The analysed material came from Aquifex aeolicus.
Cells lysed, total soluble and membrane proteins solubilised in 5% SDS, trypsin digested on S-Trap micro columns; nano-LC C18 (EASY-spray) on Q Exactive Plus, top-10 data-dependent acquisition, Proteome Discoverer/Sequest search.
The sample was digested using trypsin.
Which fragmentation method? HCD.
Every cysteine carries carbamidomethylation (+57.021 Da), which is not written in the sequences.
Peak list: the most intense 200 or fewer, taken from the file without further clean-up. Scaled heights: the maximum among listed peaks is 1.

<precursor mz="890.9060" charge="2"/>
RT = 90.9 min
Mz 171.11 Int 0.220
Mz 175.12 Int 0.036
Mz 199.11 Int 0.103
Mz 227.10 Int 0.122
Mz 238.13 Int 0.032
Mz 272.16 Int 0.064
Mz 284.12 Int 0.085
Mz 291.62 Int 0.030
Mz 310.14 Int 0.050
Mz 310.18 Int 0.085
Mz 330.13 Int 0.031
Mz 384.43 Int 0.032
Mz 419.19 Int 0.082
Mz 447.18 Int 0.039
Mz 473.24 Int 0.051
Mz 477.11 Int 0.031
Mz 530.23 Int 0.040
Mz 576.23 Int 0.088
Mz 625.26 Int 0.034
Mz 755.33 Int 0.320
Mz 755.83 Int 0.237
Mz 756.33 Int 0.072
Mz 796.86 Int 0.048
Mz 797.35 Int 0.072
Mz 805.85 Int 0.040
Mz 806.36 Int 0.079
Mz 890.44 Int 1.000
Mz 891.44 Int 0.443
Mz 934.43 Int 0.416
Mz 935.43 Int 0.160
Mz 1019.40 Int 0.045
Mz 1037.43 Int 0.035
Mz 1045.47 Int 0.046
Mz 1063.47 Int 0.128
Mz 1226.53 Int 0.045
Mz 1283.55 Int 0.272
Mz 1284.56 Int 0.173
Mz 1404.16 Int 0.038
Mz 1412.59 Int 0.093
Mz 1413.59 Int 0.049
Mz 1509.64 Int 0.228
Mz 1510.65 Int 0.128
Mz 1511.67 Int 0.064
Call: VATPEGYEPNSYYYK (very strong)
Chemical formula: C83H113N17O27
Mass error: -1.0 ppm
Intensity explained: 62%
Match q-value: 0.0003
Protein match: Ornithine carbamoyltransferase (argF, O67607)
Residues: 178-192
Organism: Aquifex aeolicus
Measured neutral mass: 1779.797 Da
Termini: one end was not made by the enzyme
Order taken from the database: V1-A2, P9-Y12, Y14-K15
Annotated peaks: 310.18: y2 | 473.24: y3 | 934.43: y7 | 1063.47: y8 | 1226.53: y9 | 1283.55: y10 | 1412.59: y11 | 1509.64: y12 | 755.33: y12^2 | 805.85: y13^2 | 171.11: b2 | 272.16: b3 | 1045.47: y8-H2O | 796.86: y13-H2O^2 | 797.35: y13-NH3^2 | 199.11: internal TP | 227.10: internal PE | 284.12: internal PEG | 447.18: internal PEGY | 576.23: internal PEGYE | 625.26: internal PNSYY | 755.83: y12^2+i | 756.33: y12^2+2i | 935.43: y7+i | 1284.56: y10+i | 1413.59: y11+i | 1510.65: y12+i